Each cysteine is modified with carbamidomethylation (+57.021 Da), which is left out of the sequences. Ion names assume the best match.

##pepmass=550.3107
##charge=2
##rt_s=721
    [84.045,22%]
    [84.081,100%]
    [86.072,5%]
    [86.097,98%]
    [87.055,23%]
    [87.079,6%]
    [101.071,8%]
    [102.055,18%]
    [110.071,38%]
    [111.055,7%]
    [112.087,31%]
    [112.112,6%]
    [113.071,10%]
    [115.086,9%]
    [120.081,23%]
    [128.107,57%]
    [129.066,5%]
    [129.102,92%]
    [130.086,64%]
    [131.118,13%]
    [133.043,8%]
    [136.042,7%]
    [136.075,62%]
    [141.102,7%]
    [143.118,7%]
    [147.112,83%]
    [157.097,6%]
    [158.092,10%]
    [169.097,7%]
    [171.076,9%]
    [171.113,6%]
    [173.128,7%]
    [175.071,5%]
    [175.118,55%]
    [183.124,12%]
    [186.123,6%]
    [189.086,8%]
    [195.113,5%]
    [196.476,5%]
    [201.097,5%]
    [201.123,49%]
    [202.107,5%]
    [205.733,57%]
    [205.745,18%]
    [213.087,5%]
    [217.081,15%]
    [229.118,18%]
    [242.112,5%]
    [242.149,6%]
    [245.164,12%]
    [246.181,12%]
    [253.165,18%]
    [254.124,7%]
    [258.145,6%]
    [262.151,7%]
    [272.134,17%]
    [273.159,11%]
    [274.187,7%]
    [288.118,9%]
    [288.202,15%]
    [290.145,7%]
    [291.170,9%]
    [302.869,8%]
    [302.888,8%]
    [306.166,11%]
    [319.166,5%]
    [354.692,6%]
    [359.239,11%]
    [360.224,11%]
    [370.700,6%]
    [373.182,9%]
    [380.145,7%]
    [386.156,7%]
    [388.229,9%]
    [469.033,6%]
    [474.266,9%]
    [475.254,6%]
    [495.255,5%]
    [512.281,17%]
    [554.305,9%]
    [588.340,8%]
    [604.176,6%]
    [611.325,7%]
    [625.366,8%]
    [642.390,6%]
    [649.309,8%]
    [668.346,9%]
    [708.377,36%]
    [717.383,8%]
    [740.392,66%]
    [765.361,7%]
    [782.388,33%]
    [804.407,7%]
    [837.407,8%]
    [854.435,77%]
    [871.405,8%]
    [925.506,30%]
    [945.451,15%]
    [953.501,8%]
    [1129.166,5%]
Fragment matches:
84.045 → E-H2O immonium
84.081 → K-NH3 immonium
86.097 → L/I immonium
87.055 → N immonium
102.055 → E immonium
112.087 → R-NH3 immonium
112.112 → a1
129.102 → y1-H2O
130.086 → y1-NH3
147.112 → y1
246.181 → y2
360.224 → y3
370.700 → b6++
373.182 → internal RSE
475.254 → y4
495.255 → b4-NH3
512.281 → b4
588.340 → y5
625.366 → b5
717.383 → y6
740.392 → b6
804.407 → y7
837.407 → b7-NH3
854.435 → b7
925.506 → a8
953.501 → b8
Proposed sequence: [Delta:H(2)C(2)]-LRSEIDNVK, 70%

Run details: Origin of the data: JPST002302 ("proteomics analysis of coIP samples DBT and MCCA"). The sample comes from Mus musculus. Recorded for this sample: genotype: wild type; treatment: IgG control pull-down. Proteolysis: trypsin. For these measurements the instrument was Q Exactive and fragmentation was done by HCD.